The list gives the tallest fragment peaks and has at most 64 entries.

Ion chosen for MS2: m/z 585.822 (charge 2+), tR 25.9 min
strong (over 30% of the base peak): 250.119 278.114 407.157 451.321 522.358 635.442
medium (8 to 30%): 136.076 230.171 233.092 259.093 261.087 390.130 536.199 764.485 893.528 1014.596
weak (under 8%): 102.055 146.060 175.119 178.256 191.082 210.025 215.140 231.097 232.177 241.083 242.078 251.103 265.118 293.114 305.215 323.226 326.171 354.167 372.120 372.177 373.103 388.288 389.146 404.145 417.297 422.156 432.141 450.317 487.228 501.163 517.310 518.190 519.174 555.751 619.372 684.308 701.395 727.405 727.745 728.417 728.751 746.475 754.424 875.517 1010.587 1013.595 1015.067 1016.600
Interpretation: NYEEIAK(tmtpro)
How sure: very strong
Alternatives: none found
Elemental formula: C46[13C]7H84N10[15N]2O17
Calculated mass: 1169.6253 Da
Backbone bonds with an ion: 5 of 6
From protein: Transmembrane emp24 domain-containing protein 10 (Tmed10, Q9D1D4)
Position in protein: 134-140
Fragment matches: 102.055 is immonium E; 136.076 is immonium Y; 231.097 is EE-CO internal; 241.083 is EE-H2O internal; 250.119 is a2+; 259.093 is EE internal; 261.087 is b2-NH3+; 265.118 is YE-CO internal; 278.114 is b2+; 293.114 is YE internal; 305.215 is tag ion; 354.167 is EEI-H2O internal; 372.177 is EEI internal; 389.146 is b3-H2O+; 390.130 is b3-NH3+; 404.145 is YEE-H2O internal; 407.157 is b3+; 422.156 is YEE internal; 451.321 is y1+; 518.190 is b4-H2O+; 519.174 is b4-NH3+; 522.358 is y2+; 536.199 is b4+; 635.442 is y3+; 746.475 is y4-H2O+; 764.485 is y4+; 875.517 is y5-H2O+; 893.528 is y5+

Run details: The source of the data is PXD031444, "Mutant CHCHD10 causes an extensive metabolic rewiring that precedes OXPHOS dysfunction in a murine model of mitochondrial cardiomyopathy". Sample organism: Mus musculus. Heart tissue was minced, homogenized and lysed in 9 M urea, 50 mM Tris pH 8 with phosphatase and protease inhibitors. LC-MS/MS was run on an Orbitrap Fusion Lumos. For digestion, trypsin was used. Acquisition: HCD on Orbitrap Fusion Lumos.